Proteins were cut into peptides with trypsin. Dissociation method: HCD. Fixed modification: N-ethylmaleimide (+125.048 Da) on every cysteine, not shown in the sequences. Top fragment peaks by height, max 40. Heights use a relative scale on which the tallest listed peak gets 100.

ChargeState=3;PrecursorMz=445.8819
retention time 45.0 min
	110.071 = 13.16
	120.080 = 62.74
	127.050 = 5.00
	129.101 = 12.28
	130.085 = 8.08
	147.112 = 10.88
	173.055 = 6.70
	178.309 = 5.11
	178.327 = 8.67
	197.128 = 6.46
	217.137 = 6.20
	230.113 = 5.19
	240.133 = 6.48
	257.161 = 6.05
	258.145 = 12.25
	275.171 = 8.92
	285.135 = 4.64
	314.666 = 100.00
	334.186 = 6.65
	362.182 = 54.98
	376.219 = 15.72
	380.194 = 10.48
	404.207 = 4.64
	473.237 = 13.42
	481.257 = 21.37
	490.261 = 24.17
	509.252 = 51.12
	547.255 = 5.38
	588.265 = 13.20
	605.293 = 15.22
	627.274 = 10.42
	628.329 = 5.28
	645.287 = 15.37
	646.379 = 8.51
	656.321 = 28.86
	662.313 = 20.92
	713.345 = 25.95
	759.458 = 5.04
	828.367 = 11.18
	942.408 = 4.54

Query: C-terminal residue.
Lysine [K].

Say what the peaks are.
y1 +K (147.112) | y2 +Q (275.171) | y3 +T (376.219) | y4 +N (490.261) | y5 +D (605.293) | y6 +G (662.313) | y9^2+ +HFF (547.255) | b3 +EIH (380.194) | y1-H2O (129.101) | y1-NH3 (130.085) | y2-H2O (257.161) | y2-NH3 (258.145) | y4-NH3 (473.237) | y5-NH3 (588.265) | y6-NH3 (645.287) | b3-H2O (362.182) | b4-H2O (509.252) | b5-H2O (656.321) | b6-H2O (713.345) | b7-H2O (828.367) | b8-H2O (942.408) | internal-GD (173.055) | internal-TQ (230.113) | internal-HF (285.135) | imm. H (110.071) | imm. F (120.080)

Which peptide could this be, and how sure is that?
EIHFFGDNTQK
Estimated confidence: 99%

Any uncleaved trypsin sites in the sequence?
Zero.

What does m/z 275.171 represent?
Identity of m/z 275.171: y2 - the last 2 residues (QK), charge 1+.

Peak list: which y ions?
y1, y2, y3, y4, y5, y6 and y9.

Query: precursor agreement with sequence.
The calculated m/z equals 445.8824; accordingly, the error equals -1.2 ppm.